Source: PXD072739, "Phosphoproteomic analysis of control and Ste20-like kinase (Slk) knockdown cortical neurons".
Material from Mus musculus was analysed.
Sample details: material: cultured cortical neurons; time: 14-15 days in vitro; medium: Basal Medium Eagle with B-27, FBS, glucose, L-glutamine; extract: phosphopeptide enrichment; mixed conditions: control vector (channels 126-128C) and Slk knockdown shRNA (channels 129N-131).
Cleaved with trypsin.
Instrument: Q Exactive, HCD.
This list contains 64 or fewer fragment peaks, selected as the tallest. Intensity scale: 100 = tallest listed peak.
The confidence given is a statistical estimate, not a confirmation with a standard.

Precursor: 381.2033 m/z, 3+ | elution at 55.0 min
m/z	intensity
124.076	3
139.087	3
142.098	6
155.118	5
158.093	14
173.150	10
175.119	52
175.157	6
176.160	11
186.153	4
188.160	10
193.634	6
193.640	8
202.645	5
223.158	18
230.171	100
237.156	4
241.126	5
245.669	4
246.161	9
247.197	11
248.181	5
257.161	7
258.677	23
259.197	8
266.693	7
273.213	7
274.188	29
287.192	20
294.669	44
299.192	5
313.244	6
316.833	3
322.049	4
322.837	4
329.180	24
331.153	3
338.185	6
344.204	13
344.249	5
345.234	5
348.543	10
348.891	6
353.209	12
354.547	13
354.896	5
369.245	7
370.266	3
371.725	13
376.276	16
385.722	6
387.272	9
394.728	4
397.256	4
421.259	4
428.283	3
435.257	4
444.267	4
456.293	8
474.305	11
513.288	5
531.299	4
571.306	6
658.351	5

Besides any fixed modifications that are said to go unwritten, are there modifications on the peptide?
Yes (a TMT 6/10/11-plex tag on the N-terminus and phosphorylation on S4).

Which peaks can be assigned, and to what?
y1 (175.12), y2 (274.19), y3 (387.27), b1²⁺ (193.64), b2²⁺ (237.16), b3²⁺ (294.67), y1-NH3 (158.09), y2-NH3 (257.16), y4-H3PO4 (456.29), y6-H3PO4 (658.35), b3-NH3 (571.31), b4-H3PO4²⁺ (329.18), b5-H3PO4²⁺ (385.72), b6-H3PO4²⁺ (435.26), precursor-H3PO4³⁺ (348.54), tag ion (230.17)

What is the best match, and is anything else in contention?
(tmt)-RSDS(ph)LVR, 0.99